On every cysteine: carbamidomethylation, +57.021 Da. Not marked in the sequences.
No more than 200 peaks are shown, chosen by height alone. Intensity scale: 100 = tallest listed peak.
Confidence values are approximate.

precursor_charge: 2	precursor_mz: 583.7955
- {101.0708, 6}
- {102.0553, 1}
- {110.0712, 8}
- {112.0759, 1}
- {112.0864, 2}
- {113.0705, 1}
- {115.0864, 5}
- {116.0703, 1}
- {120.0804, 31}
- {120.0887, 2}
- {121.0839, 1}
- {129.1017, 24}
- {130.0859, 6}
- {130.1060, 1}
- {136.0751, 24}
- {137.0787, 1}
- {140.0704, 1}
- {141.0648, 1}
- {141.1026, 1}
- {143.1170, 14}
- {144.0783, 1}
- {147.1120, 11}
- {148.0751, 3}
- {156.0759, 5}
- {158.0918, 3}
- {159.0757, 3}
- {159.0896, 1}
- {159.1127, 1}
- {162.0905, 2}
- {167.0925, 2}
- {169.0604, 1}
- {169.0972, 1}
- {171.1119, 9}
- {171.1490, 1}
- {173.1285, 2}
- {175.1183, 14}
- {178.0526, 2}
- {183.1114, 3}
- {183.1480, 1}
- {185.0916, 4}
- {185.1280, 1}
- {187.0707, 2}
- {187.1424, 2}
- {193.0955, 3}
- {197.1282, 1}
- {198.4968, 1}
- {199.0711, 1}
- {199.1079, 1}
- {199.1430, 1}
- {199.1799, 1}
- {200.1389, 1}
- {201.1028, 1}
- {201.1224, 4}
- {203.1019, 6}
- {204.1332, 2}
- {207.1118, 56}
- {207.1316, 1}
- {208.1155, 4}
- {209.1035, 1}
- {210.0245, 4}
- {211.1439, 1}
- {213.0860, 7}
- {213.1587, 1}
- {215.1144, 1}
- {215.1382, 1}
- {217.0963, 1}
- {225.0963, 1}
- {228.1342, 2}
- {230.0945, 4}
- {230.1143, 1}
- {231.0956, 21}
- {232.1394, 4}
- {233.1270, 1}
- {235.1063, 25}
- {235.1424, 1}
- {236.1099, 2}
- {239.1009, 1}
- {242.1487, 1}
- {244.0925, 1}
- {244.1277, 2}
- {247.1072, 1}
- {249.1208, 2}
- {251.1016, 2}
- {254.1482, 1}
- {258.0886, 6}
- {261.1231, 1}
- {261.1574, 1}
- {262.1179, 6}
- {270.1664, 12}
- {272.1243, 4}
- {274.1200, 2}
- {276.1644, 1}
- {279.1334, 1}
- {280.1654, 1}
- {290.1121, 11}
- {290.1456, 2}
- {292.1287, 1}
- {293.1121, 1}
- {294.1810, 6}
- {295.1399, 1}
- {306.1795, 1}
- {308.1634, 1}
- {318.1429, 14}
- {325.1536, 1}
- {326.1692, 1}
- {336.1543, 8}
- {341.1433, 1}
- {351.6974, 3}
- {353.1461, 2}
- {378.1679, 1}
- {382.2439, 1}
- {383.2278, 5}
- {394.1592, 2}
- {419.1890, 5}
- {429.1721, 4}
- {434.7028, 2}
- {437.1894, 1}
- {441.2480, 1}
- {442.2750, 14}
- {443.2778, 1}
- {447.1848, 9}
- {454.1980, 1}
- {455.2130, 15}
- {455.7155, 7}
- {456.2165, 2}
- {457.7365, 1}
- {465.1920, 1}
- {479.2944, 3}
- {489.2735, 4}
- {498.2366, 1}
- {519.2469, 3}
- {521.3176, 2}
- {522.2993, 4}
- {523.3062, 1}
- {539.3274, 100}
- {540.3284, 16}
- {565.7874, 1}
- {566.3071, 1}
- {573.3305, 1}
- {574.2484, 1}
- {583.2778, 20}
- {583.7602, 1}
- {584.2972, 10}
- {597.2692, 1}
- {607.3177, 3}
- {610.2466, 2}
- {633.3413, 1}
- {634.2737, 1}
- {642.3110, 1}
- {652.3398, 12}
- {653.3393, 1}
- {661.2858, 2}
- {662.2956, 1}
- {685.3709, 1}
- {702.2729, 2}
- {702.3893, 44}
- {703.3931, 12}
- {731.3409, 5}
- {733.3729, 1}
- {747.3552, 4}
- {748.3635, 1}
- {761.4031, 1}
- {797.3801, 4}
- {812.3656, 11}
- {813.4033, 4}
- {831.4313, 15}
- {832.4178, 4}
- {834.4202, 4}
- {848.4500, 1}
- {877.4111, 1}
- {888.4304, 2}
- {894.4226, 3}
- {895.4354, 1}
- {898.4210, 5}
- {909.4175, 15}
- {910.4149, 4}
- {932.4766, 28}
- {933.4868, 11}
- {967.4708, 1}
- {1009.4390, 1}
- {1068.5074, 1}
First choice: SFTEYPPLGR (0.99)
Elemental formula: C54H79N13O16 | Theoretical neutral mass: 1165.5768 Da | Precursor error: -0.3 ppm | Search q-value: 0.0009 | Peptide ends: one end was not made by the enzyme | Residues the ladder does not order: S1-F2, P7-L8
Annotated peaks: 539.3274 [y5] | 207.1118 [a2] | 702.3893 [y6] | 120.0804 [imm(F)] | 932.4766 [y8] | 235.1063 [b2] | 136.0751 [imm(Y)] | 231.0956 [TE internal] | 540.3284 [y5 isotope] | 831.4313 [y7] | 442.2750 [y4] | 143.1170 [LG-CO internal] | 175.1183 [y1] | 318.1429 [b3-H2O] | 270.1664 [y5²⁺] | 703.3931 [y6 isotope] | 933.4868 [y8 isotope] | 171.1119 [LG internal] | 447.1848 [b4-H2O] | 336.1543 [b3] | 213.0860 [TE-H2O internal] | 203.1019 [TE-CO internal] | 208.1155 [a2 isotope] | 522.2993 [y5-NH3] | 232.1394 [y2] | 351.6974 [y6²⁺] | 158.0918 [y1-NH3] | 394.1592 [TEY internal] | 236.1099 [b2 isotope] | 610.2466 [b5-H2O] | 249.1208 [FT internal] | 112.0864 [imm(R-NH3)] | 102.0553 [imm(E)] | 217.0963 [b2-H2O] | 457.7365 [y8-H2O²⁺] | 183.1480 [PL-CO internal] | 293.1121 [EY internal] | 443.2778 [y4 isotope] | 261.1231 [YP internal] | 233.1270 [YP-CO internal] | 211.1439 [PL internal] | 465.1920 [b4] | 523.3062 [y5-NH3 isotope] | 215.1144 [y2-NH3] | 137.0787 [imm(Y) isotope] | 121.0839 [imm(F) isotope]

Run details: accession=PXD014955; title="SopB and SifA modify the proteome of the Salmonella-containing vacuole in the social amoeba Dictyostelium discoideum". Organisms in this study: Dictyostelium discoideum and Salmonella enterica subsp. enterica serovar Typhimurium str. 14028S. The study asks how the Salmonella Typhimurium effectors SopB and SifA remodel the Salmonella-containing vacuole in the amoeba Dictyostelium discoideum. Fractions enriched in the vacuoles were isolated from amoebae infected with wild-type, sopB or sifA bacteria and analysed by gel-fractionated shotgun proteomics. Sample conditions: fraction: gel slice 6. Digestion protease: trypsin. The instrument was Q Exactive, and the fragmentation method was HCD.